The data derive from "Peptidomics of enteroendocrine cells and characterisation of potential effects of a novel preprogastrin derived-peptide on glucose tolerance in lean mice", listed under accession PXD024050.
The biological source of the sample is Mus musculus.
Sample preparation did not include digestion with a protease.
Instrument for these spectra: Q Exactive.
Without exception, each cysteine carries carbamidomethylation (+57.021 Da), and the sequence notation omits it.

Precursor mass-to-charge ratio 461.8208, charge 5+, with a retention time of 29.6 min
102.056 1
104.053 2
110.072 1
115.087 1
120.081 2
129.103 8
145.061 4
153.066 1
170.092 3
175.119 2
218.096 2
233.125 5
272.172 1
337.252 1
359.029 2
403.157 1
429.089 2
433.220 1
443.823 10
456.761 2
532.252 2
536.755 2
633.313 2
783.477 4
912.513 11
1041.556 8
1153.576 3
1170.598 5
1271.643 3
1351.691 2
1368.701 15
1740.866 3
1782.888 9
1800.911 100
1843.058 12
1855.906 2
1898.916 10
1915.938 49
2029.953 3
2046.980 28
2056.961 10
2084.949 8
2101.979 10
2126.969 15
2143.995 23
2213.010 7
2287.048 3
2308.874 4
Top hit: GSNMDFREPTEEERAQRPR
P(correct): 0.99
Mods: none
Elemental formula: C93H149N33O34S
Calculated mass: 2304.0665 Da
Precursor error: +0.5 ppm
Observed mass: 2304.068 Da
Order taken from the database: G1-S2, F6-E8, R14-R17
Labelled peaks: {"102.056": "Imm-E", "104.053": "Imm-M", "120.081": "Imm-F", "145.061": "b2", "175.119": "y1", "272.172": "y2", "433.220": "internal-FRE", "456.761": "y7++", "783.477": "y6", "912.513": "y7", "1041.556": "y8", "1153.576": "y9-NH3", "1170.598": "y9", "1271.643": "y10", "1368.701": "y11", "1782.888": "y14-H2O", "1800.911": "y14", "1898.916": "y15-NH3", "1915.938": "y15", "2029.953": "y16-NH3", "2046.980": "y16", "2143.995": "y17-NH3"}